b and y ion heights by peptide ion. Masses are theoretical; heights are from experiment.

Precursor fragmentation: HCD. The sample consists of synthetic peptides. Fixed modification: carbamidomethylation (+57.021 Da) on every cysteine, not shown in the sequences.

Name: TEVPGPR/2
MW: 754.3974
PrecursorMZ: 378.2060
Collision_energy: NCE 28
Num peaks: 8
213.627 11 y4++
231.098 74 b2+
263.161 3 y5++
329.193 4 y3+
330.166 5 b3+
426.246 100 y4+
525.314 30 y5+
654.357 3 y6+

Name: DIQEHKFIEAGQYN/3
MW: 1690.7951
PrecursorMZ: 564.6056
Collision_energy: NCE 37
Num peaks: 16
133.061 100 y1+
229.118 15 b2+
296.124 16 y2+
357.177 8 b3+
449.725 4 b7++
486.219 4 b4+
570.788 5 b9++
606.306 4 b10++
623.278 9 b5+
634.817 3 b11++
698.846 3 b12++
751.373 8 b6+
898.442 5 b7+
1011.526 7 b8+
1140.568 5 b9+
1268.627 3 b11+

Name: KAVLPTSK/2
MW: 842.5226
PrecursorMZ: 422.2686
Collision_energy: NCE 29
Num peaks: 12
147.113 31 y1+
200.139 7 b2+
234.145 24 y2+
299.208 7 b3+
335.193 4 y3+
412.292 15 b4+
432.245 100 y4+
545.329 27 y5+
610.392 3 b6+
644.398 43 y6+
697.424 5 b7+
715.435 70 y7+

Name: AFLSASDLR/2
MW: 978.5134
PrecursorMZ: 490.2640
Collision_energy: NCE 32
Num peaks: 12
175.119 7 y1+
219.113 65 b2+
288.203 70 y2+
332.197 5 b3+
381.211 1 y7++
403.230 2 y3+
419.229 2 b4+
490.266 15 b5+
561.299 27 y5+
648.331 100 y6+
761.415 64 y7+
908.484 1 y8+

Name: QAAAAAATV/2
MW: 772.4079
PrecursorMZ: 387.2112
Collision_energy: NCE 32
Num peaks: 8
118.086 100 y1+
200.103 33 b2+
219.134 71 y2+
271.140 37 b3+
342.177 31 b4+
413.214 40 b5+
484.251 44 b6+
555.289 7 b7+

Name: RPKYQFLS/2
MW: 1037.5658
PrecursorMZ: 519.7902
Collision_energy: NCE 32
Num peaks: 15
106.050 8 y1+
219.134 40 y2+
254.161 73 b2+
337.193 11 b5++
366.202 5 y3+
382.256 29 b3+
393.213 5 y6++
410.727 82 b6++
467.269 47 b7++
545.319 27 b4+
673.378 94 b5+
785.419 5 y6+
820.446 100 b6+
882.472 5 y7+
933.531 10 b7+

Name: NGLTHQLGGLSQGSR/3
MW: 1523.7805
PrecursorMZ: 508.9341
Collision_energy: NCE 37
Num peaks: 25
172.072 20 b2+
175.119 15 y1+
224.119 2 y4++
262.151 4 y2+
267.635 5 y5++
285.156 9 b3+
319.172 49 y3+
326.164 1 b6++
386.203 1 b4+
447.231 33 y4+
523.262 7 b5+
534.263 100 y5+
570.299 9 y11++
620.823 4 y12++
647.347 8 y6+
651.321 9 b6+
704.369 17 y7+
705.876 4 y14++
761.390 48 y8+
764.405 4 b7+
821.426 2 b8+
874.474 23 y9+
878.448 9 b9+
1002.533 18 y10+
1139.592 1 y11+

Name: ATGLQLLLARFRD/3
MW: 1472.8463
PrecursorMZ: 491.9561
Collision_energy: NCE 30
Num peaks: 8
173.092 8 b2+
389.222 3 y6++
445.764 6 y7++
502.306 17 y8++
566.335 34 y9++
622.877 11 y10++
651.388 100 y11++
701.912 16 y12++

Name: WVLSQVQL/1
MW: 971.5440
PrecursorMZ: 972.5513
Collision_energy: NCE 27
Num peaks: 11
260.160 42 y2+
286.155 96 b2+
359.229 29 y3+
399.239 48 b3+
486.271 23 b4+
487.287 16 y4+
574.320 19 y5+
614.330 84 b5+
687.404 21 y6+
713.398 100 b6+
841.457 27 b7+

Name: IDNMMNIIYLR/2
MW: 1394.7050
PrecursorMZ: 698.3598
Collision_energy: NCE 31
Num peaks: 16
175.119 16 y1+
229.118 23 b2+
288.203 12 y2+
343.161 52 b3+
451.266 40 y3+
474.202 7 b4+
564.350 52 y4+
605.242 2 b5+
677.434 29 y5+
719.285 6 b6+
791.477 84 y6+
832.369 4 b7+
922.518 100 y7+
1053.558 30 y8+
1167.601 31 y9+
1282.628 33 y10+

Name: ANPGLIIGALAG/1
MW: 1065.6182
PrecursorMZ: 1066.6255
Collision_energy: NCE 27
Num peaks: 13
186.087 2 b2+
260.160 1 y3+
340.162 9 b4+
453.246 48 b5+
501.303 15 y6+
566.330 91 b6+
614.387 8 y7+
679.414 49 b7+
736.435 37 b8+
807.472 100 b9+
881.545 42 y10+
920.556 61 b10+
991.594 31 b11+

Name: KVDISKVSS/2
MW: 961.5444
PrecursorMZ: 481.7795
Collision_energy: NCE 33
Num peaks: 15
106.050 14 y1+
193.082 75 y2+
228.171 21 b2+
343.198 21 b3+
385.742 11 b7++
420.245 18 y4+
429.258 14 b8++
456.282 18 b4+
507.277 32 y5+
543.314 100 b5+
620.361 25 y6+
671.409 39 b6+
735.388 54 y7+
770.477 21 b7+
834.457 29 y8+